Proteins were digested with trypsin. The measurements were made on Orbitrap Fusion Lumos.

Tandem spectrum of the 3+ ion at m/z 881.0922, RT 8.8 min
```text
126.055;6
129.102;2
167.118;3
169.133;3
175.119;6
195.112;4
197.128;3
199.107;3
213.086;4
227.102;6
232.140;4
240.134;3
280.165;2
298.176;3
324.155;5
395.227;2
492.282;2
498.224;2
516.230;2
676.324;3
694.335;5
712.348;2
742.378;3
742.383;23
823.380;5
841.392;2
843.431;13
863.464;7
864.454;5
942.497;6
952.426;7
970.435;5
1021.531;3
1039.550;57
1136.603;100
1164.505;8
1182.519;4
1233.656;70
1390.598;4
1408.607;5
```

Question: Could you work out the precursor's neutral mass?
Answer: Taking the proton mass 1.00728 off the m/z and then multiplying by 3 gives 2640.255 Da.

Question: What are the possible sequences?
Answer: EPVEKEEEPDPEPPPVTPQVGEGR
Confidence in the match: 0.99
Lower-ranked matches: none

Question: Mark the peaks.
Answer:
167.118 → int PP-28
169.133 → int PV-28
175.119 → y1
195.112 → int PP
197.128 → int PV
199.107 → a2
213.086 → int PD
227.102 → b2
232.140 → y2
298.176 → a3
324.155 → int PEP
395.227 → int PPVT
492.282 → int PPPVT
516.230 → int EKEE
694.335 → b6-18
712.348 → b6
742.383 → y7
823.380 → b7-18
841.392 → b7
843.431 → y8
942.497 → y9
952.426 → b8-18
970.435 → b8
1021.531 → y10-18
1039.550 → y10
1136.603 → y11
1164.505 → b10-18
1182.519 → b10
1233.656 → y12
1390.598 → b12-18
1408.607 → b12